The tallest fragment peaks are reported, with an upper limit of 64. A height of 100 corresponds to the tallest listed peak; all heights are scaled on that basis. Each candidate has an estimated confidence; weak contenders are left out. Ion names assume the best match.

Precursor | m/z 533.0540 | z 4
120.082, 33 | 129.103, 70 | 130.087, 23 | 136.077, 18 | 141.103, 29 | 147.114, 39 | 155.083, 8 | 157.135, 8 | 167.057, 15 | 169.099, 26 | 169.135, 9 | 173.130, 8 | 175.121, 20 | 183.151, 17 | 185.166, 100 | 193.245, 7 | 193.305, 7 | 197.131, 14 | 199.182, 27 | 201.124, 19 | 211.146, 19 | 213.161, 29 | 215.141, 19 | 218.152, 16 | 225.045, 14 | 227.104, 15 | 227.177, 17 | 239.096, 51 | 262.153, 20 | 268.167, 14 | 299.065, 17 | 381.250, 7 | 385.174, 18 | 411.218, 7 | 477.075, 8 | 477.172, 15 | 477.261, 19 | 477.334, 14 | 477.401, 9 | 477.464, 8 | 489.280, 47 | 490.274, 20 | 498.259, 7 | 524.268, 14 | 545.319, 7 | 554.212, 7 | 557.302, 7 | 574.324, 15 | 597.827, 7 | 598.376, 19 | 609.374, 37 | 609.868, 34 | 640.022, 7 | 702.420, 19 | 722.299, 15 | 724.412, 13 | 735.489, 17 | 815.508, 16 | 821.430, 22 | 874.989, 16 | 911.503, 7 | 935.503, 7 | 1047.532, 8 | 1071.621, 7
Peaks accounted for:
m/z 147.114: y1
m/z 218.152: y2
m/z 574.324: y5
m/z 702.420: y6
m/z 815.508: y7
m/z 598.376: y11++
m/z 874.989: y16++
m/z 213.161: b2
m/z 381.250: b4
m/z 129.103: y1-H2O
m/z 130.087: y1-NH3
m/z 201.124: y2-NH3
m/z 557.302: y5-NH3
m/z 185.166: a2
m/z 268.167: internal-PGL
First choice: VLPASELSDPGLLLKQDLAK with a sodium ion in place of a proton (+21.982 Da) (unlocalised)
Confidence in the match: uncertain, 40%

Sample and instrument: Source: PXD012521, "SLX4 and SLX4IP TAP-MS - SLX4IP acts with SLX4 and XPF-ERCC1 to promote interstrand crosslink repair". Origin (species): Homo sapiens. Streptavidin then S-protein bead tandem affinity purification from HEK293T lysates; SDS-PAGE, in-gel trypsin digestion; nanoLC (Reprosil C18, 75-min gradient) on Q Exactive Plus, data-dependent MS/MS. Sample conditions: strain: HEK293T; material: cells; genotype: stable expression of C-terminal SFB-tagged SLX4IP; treatment: untreated; extract: tandem affinity purification (streptavidin and S-protein beads). Digestion of the proteins employed trypsin. These are HCD spectra.